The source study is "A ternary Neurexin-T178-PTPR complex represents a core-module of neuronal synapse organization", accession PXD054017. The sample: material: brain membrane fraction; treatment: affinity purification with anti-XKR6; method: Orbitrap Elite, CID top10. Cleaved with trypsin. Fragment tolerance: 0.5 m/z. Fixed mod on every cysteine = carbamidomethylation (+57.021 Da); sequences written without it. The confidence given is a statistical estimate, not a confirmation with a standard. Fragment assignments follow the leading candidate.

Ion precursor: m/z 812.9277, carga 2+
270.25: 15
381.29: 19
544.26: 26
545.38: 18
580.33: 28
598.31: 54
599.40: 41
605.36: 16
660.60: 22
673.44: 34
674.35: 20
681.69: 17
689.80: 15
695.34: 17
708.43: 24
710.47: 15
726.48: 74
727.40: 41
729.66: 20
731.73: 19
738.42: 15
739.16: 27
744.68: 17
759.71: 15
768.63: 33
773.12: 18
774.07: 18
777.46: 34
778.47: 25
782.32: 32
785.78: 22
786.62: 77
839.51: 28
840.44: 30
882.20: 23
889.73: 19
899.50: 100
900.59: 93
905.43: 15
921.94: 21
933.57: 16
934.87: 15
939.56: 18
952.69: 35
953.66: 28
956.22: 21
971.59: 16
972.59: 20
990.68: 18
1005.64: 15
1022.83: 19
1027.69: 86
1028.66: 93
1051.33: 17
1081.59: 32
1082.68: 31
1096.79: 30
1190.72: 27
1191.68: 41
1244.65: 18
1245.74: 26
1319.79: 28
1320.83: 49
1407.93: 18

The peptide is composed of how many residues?
14 residues long.

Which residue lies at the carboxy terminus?
It is leucine or isoleucine (L/I).

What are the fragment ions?
598.31 (y5) | 726.48 (y6 +Q) | 839.51 (y7 +L) | 952.69 (y8 +L) | 1081.59 (y9 +E) | 1244.65 (y10 +Y) | 381.29 (b4) | 544.26 (b5 +Y) | 673.44 (b6 +E) | 786.62 (b7 +L) | 899.50 (b8 +L) | 1027.69 (b9 +Q) | 1190.72 (b10 +Y) | 1319.79 (b11 +E) | 580.33 (y5-H2O) | 708.43 (y6-H2O) | 727.40 (y6 M+1)

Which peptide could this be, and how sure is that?
GPLLYELLQYESSL
Confidence: almost certain

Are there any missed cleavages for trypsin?
Count: 0.